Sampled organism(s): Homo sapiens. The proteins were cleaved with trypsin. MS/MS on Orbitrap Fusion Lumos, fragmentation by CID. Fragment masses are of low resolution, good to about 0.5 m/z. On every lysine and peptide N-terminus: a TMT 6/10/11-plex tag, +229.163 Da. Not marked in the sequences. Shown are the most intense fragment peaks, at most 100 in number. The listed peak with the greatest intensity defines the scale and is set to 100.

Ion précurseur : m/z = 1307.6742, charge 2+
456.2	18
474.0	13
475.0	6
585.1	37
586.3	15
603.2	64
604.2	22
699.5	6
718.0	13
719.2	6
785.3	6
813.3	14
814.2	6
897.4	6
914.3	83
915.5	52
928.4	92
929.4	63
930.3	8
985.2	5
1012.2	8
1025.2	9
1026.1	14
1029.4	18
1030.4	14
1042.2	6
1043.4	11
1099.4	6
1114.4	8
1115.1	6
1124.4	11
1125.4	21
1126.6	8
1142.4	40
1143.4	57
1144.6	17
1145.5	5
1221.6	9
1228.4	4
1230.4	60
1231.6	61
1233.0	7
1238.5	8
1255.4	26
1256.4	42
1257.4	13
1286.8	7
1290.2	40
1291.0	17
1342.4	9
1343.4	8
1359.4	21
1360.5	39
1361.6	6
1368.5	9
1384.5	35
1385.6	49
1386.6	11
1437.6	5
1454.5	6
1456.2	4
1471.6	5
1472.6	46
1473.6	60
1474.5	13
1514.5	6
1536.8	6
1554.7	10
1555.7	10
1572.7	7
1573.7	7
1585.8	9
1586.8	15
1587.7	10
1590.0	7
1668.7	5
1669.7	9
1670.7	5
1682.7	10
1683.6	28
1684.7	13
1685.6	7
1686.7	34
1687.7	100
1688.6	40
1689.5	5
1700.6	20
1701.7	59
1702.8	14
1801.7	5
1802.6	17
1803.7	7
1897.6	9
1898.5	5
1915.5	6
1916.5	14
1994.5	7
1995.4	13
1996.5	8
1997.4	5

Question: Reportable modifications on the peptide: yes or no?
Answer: Modifications to report: none.

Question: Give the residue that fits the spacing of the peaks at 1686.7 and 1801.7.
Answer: The spacing comes out at 115.0. That corresponds to aspartate (D), residue mass 115.0.

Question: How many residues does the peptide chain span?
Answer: 21 residues.

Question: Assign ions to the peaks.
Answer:
ion	m/z
b2	456.2
y4	474.0
b3	585.1
b3 isotope	586.3
y5	603.2
y5 isotope	604.2
a5	785.3
b5	813.3
b5 isotope	814.2
y8-NH3	897.4
y8	914.3
y8 isotope	915.5
b6	928.4
b6 isotope	929.4
b7-NH3	1012.2
b7	1029.4
b7 isotope	1030.4
y9	1042.2
a8	1114.4
b8-H2O	1124.4
b8-NH3 or y10-H2O	1125.4
b8	1142.4
y10	1143.4
y11	1230.4
b9-NH3	1238.5
b9	1255.4
y12-NH3	1342.4
y12-NH3 isotope	1343.4
y12	1359.4
b10	1384.5
b11	1471.6
y13	1472.6
b12-H2O	1554.7
b12-H2O isotope	1555.7
b12	1572.7
b12 isotope	1573.7
y14	1585.8
y15-H2O	1668.7
y15-NH3	1669.7
y15-NH3 isotope	1670.7
b13-H2O	1682.7
b13-NH3	1683.6
b13-NH3 isotope	1684.7
y15	1686.7
b13	1700.6
y16	1801.7

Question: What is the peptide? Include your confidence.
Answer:
- LIENNDTILESTQPVDELEGR (99%)

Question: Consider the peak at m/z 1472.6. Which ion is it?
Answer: m/z: 1472.6 | Ion: y13 | Description: the last 13 residues (LESTQPVDELEGR), charge 1+

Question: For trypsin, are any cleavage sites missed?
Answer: No missed sites.

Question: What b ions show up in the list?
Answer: b2, b3, b5, b6, b7, b8, b9, b10, b11, b12 and b13.